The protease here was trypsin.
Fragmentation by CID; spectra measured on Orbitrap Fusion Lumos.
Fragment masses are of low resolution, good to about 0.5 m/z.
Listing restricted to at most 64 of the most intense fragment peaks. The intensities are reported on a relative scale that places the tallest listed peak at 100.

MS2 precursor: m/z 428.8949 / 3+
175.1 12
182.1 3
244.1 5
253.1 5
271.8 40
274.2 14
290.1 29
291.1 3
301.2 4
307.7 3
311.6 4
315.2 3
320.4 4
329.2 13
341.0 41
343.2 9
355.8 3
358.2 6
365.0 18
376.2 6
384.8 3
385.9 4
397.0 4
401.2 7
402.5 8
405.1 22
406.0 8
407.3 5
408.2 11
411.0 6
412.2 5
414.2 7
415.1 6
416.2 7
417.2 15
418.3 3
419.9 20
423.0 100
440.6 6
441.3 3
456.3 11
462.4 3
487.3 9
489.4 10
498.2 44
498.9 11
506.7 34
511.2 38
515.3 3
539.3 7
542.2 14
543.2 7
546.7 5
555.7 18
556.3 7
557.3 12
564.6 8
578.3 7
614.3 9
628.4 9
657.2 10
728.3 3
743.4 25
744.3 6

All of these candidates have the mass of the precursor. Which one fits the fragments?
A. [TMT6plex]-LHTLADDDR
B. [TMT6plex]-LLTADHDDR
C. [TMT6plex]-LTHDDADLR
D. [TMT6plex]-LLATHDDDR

Best fit: B
A count of matched b and y ions gives 8 for A, 18 for B, 7 for C and 12 for D.

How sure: near certain, 99%
Explained peaks:
mz,ion
175.1,y(1)
271.8,y(4) 2+
290.1,y(2)
329.2,y(5) 2+
343.2,b(1)
365.0,y(6) 2+
405.1,y(3)
406.0,y(3) isotope
423.0,precursor-H2O 3+
456.3,b(2)
489.4,b(7)-H2O 2+
498.2,b(7) 2+
539.3,b(3)-H2O
542.2,y(4)
555.7,b(8) 2+
557.3,b(3)
628.4,b(4)
657.2,y(5)
728.3,y(6)
743.4,b(5)
744.3,b(5) isotope